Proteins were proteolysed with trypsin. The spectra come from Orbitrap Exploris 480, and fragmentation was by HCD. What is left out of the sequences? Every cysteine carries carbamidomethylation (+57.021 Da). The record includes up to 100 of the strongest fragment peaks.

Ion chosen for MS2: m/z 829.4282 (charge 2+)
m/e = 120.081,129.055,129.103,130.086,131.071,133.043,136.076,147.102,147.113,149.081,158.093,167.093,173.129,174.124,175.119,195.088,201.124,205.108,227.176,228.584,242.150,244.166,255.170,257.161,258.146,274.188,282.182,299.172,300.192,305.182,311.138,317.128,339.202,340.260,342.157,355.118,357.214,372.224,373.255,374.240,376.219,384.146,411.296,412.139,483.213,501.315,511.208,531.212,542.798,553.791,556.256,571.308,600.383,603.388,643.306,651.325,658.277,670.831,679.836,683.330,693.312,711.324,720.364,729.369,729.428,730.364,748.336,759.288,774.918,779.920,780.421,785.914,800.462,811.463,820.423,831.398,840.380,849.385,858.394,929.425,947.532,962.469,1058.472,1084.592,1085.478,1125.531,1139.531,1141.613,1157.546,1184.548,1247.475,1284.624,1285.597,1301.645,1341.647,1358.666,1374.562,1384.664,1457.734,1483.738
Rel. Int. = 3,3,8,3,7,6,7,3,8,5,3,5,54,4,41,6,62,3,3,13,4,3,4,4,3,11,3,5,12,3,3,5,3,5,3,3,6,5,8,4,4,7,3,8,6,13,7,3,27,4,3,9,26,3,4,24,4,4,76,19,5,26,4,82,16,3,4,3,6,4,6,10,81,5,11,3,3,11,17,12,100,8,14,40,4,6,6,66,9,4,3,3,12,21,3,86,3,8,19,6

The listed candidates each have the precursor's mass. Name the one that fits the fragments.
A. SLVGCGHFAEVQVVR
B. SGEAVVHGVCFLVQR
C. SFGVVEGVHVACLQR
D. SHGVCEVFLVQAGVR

Select A (SLVGCGHFAEVQVVR). Matched b and y ions by option: 31 for A, 3 for B, 3 for C and 5 for D.

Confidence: near certain, 99%
Assigned peaks: 120.08 [Imm-F] | 133.04 [Imm-C(cam)] | 158.09 [y1-NH3] | 167.09 [internal-GH-CO] | 173.13 [a2] | 175.12 [y1] | 195.09 [internal-GH] | 201.12 [b2] | 257.16 [y2-NH3] | 274.19 [y2] | 282.18 [b3-H2O] | 300.19 [b3] | 317.13 [internal-VGC] | 339.20 [b4-H2O] | 342.16 [internal-GHF] | 355.12 [internal-CGH] | 357.21 [b4] | 373.26 [y3] | 412.14 [internal-GCGH] | 501.32 [y4] | 542.80 [y9++] | 556.26 [b6-H2O] | 571.31 [y10++] | 600.38 [y5] | 643.31 [b12++] | 651.33 [y11++] | 670.83 [y12-H2O++] | 679.84 [y12++] | 683.33 [a7] | 693.31 [b7-H2O] | 711.32 [b7] | 720.36 [y13-H2O++] | 729.37 [y13++] | 729.43 [y6] | 785.91 [y14++] | 800.46 [y7] | 820.42 [precursor-H2O++] | 840.38 [b8-H2O] | 858.39 [b8] | 929.43 [b9] | 947.53 [y8] | 1058.47 [b10] | 1084.59 [y9] | 1139.53 [b11-H2O] | 1141.61 [y10] | 1157.55 [b11] | 1284.62 [y11-NH3] | 1285.60 [b12] | 1301.65 [y11] | 1341.65 [y12-NH3] | 1358.67 [y12] | 1384.66 [b13] | 1457.73 [y13] | 1483.74 [b14]